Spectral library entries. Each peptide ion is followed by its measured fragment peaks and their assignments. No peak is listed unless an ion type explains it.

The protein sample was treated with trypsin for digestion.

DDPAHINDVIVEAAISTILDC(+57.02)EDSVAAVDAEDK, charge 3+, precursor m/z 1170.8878
244.130;34 <y2-18>
262.139;230 <y2>
276.065;36 <internal DC(+57.02)>
290.081;33 <internal C(+57.02)E>
300.155;67 <internal VEA>
342.203;25 <internal IVE>
373.172;127 <y3-18>
391.185;48 <y3>
405.107;39 <internal DC(+57.02)E>
462.219;205 <y4>
520.134;25 <internal DC(+57.02)ED>
536.211;39 <b5>
577.246;601 <y5>
649.301;70 <b6>
676.313;168 <y6>
730.857;85 <b14^2+>
747.359;304 <y7>
763.338;32 <b7>
818.386;479 <y8>
878.361;121 <b8>
977.430;528 <b9>
1090.517;999 <b10>
1119.505;34 <y11>
1189.585;330 <b11>
1318.626;516 <b12>
1389.663;438 <b13>
1460.697;175 <b14>
1523.614;80 <y14>
1573.786;65 <b15>
ID confidence: very strong, 99%